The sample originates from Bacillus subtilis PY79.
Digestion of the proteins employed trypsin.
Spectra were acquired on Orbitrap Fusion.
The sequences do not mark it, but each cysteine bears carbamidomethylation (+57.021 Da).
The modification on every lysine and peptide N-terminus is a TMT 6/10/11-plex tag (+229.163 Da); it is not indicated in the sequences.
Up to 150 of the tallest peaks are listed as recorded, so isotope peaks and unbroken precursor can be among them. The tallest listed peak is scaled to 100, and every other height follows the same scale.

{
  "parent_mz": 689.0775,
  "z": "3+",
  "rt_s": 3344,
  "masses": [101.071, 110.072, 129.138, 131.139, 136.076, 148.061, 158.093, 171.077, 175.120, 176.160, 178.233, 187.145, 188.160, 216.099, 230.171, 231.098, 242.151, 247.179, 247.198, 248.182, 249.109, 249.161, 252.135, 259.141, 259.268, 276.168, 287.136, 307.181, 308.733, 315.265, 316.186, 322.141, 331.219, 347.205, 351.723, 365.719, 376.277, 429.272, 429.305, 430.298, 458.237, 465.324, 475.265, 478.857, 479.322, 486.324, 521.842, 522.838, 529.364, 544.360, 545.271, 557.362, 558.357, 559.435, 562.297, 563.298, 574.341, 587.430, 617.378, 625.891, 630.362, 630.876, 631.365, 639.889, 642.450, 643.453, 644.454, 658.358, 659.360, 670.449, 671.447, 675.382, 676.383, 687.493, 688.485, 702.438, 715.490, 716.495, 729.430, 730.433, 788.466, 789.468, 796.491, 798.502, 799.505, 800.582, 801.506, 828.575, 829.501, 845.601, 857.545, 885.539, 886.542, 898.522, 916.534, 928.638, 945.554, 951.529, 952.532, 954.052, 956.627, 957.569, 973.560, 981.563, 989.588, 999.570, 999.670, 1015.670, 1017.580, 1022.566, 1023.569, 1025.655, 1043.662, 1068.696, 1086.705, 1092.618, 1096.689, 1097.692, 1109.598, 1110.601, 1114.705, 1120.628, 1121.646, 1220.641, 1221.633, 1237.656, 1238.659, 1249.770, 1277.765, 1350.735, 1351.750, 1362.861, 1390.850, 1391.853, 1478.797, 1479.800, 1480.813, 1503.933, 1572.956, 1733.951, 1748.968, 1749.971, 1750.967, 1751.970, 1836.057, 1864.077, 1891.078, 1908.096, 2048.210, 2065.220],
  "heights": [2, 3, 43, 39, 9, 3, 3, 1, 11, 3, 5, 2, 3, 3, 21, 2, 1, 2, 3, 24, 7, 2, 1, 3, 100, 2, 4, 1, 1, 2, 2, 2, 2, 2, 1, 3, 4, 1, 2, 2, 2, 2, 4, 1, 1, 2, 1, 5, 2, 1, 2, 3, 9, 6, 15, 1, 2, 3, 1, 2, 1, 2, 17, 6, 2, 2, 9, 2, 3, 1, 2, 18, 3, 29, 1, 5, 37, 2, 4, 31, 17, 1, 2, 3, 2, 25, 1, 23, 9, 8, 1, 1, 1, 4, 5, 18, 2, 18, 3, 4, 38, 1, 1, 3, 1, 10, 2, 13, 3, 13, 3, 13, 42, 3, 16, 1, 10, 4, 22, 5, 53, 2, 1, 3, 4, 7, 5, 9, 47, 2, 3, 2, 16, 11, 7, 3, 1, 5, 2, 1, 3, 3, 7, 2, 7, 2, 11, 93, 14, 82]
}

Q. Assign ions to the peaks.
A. 175.120 (y1); 276.168 (y2); 347.205 (y3); 475.265 (y4); 562.297 (y5); 675.382 (y6); 788.466 (y7); 951.529 (y8); 1022.566 (y9); 1109.598 (y10); 1237.656 (y11); 1350.735 (y12); 1478.797 (y14); 587.430 (b1); 644.454 (b2); 715.490 (b3); 828.575 (b4); 956.627 (b5); 1043.662 (b6); 1114.705 (b7); 1277.765 (b8); 1390.850 (b9); 1503.933 (b10); 158.093 (y1-NH3); 259.141 (y2-NH3); 458.237 (y4-NH3); 545.271 (y5-NH3); 658.358 (y6-NH3); 1220.641 (y11-NH3); 1025.655 (b6-H2O); 1096.689 (b7-H2O); 630.876 (b8-NH3++); 1572.956 (b11-H2O); 559.435 (a1); 800.582 (a4); 928.638 (a5); 1015.670 (a6); 1086.705 (a7); 1249.770 (a8); 1362.861 (a9); 2065.220 (prec); 216.099 (internal QS); 242.151 (internal LQ); 287.136 (internal QSA); 322.141 (internal SAY); 101.071 (Q immonium); 136.076 (Y immonium); 230.171 (tag ion); 129.138 (reporter ion); 131.139 (reporter ion); 563.298 (y5 iso1); 676.383 (y6 iso1); 716.495 (b3 iso1); 789.468 (y7 iso1); 952.532 (y8 iso1); 1023.569 (y9 iso1); 1097.692 (b7-H2O iso1); 1110.601 (y10 iso1); 1238.659 (y11 iso1); 1391.853 (b9 iso1); 1479.800 (y14 iso1); 1480.813 (y14 iso2)

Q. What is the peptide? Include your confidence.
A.
  KGALQSAYLLSQATR, 99%
Probably co-isolated: TVGSGVVSTITE/2 at m/z 689.89, with 148.061 (y1); 249.109 (y2); 574.341 (b4); 631.365 (b5); 730.433 (b6); 829.501 (b7); 916.534 (b8); 1017.580 (b9)